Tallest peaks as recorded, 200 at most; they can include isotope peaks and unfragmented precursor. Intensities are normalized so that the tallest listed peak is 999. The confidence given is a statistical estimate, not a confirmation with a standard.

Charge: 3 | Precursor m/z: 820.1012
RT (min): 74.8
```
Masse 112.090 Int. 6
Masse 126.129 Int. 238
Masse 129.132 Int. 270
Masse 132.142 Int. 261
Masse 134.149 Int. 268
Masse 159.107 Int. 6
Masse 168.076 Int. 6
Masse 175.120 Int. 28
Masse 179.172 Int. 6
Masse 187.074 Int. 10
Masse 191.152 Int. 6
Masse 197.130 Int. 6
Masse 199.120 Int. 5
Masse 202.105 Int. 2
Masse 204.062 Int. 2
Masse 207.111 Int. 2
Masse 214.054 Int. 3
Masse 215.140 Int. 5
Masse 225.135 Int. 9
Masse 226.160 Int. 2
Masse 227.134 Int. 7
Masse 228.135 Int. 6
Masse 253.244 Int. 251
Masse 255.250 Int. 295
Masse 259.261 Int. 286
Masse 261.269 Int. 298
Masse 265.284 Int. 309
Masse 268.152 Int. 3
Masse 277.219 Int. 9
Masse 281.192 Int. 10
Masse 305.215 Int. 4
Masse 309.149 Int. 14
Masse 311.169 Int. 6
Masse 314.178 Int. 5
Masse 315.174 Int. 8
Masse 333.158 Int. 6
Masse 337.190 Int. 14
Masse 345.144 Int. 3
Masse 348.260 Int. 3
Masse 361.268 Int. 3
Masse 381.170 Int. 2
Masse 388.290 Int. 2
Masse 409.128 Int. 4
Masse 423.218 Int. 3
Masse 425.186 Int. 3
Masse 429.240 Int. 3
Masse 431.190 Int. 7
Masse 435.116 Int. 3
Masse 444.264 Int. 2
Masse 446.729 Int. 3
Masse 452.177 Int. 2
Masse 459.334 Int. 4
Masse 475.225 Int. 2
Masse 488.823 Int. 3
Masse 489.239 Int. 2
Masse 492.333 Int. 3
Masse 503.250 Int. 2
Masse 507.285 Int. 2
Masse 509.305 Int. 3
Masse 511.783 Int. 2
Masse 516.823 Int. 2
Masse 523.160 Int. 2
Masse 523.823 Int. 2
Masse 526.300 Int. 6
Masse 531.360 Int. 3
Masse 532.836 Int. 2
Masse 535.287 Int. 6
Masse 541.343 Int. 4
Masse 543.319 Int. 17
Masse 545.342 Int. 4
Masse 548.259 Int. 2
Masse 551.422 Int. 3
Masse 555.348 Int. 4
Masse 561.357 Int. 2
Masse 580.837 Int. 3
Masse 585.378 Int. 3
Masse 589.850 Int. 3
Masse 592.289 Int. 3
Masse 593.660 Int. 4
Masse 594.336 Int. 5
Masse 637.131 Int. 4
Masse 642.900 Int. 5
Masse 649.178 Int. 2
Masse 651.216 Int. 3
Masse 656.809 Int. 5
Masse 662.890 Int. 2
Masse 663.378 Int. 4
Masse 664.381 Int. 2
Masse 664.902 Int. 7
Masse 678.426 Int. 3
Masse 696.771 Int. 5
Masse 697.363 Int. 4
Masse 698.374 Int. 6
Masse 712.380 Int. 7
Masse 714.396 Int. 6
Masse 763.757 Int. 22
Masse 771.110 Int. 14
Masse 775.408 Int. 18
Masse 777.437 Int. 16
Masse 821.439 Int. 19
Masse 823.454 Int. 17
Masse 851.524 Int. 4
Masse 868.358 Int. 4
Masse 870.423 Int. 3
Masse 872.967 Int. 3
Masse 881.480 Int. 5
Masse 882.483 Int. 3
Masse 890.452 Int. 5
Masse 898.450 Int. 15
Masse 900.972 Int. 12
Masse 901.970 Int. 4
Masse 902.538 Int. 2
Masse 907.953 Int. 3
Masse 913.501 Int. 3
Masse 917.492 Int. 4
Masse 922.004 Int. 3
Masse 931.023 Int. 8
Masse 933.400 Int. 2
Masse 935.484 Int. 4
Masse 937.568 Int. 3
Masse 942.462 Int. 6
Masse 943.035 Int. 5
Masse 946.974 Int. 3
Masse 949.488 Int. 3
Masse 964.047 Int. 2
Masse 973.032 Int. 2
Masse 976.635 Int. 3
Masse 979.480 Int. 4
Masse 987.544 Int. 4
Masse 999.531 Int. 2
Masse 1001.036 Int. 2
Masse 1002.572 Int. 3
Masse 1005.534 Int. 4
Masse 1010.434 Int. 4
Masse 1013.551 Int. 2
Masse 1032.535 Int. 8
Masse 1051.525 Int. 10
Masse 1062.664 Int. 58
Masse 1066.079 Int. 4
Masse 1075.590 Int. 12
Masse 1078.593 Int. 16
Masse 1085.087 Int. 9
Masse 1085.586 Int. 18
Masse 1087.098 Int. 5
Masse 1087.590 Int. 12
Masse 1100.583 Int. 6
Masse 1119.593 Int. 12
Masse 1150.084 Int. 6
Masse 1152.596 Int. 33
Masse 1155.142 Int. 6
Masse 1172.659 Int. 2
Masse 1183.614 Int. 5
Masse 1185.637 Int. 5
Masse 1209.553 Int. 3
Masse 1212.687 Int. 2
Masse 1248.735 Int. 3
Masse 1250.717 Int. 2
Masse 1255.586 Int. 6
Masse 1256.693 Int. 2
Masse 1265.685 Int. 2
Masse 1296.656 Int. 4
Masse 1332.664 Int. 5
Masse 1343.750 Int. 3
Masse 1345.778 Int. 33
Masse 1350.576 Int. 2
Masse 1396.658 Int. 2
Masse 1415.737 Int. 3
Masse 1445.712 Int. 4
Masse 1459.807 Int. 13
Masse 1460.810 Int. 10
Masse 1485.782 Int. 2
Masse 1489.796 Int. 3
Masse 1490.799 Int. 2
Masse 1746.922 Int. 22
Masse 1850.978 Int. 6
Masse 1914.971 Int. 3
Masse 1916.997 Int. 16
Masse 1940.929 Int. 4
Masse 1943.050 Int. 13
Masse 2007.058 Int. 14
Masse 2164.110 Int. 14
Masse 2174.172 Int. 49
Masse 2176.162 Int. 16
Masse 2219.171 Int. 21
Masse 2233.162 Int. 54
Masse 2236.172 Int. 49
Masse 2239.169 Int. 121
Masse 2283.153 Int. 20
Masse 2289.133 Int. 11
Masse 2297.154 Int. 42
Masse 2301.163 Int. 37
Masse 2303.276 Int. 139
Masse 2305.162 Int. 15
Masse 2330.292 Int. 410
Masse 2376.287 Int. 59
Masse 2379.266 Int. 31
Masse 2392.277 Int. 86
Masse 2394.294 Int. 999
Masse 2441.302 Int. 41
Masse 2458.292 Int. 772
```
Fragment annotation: y1 +R at 175.120 | y5 at 543.319 | y7 +SK[+304.2071] at 1062.664 | y9 +AD at 1248.735 | y10 +P at 1345.778 | y11 +N at 1459.807 | y14 +GET at 1746.922 | y16 +M[+15.9949]L at 2007.058 | b3 +[+304.2071]-M[+15.9949]M[+15.9949]L at 712.380 | b5 +GE at 898.450 | b10 at 1396.658 | y4-NH3 at 429.240 | y5-NH3 at 526.300 | y8-NH3++ at 580.837 | y15-NH3++ at 922.004 | y16-CH4SO at 1943.050 | b2-CH4SO at 535.287 | b6-CH4SO at 935.484 | b12-H2O++ at 949.488 | parent at 2458.292 | intact tag at 305.215 | tag reporter at 126.129 | tag reporter at 129.132 | tag reporter at 132.142 | tag reporter at 134.149 | y11 iso1 at 1460.810
Candidate peptides: {"[+304.2071]-M[+15.9949]M[+15.9949]LGETNPADSK[+304.2071]PGTIR": 0.90}
Modifications: a TMTpro tag on the N-terminus, oxidation on M1, oxidation on M2 and a TMTpro tag on K12
Elemental formula: C91[13C]14H178N24[15N]4O34S2
Matched intensity: 32%
Cleavages seen: 9 of 16
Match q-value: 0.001
Protein match: Nucleoside diphosphate kinase (LOC100765627, G3HBD3)
Position in protein: 89-105
Protein's organism: Cricetulus griseus
Residues the ladder does not order: M2-L3, G4-E5, A9-D10, S11-K12, P13-I16

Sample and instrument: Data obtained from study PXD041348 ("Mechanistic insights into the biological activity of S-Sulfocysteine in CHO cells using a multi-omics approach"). The sample was prepared from Cricetulus griseus. The sample: run type: fraction series; strain: CHO-K1 GS; material: cells; extract: tryptic peptides, high pH reversed-phase fraction; fraction: fraction 3. Digest: trypsin. Data were collected on timsTOF Pro.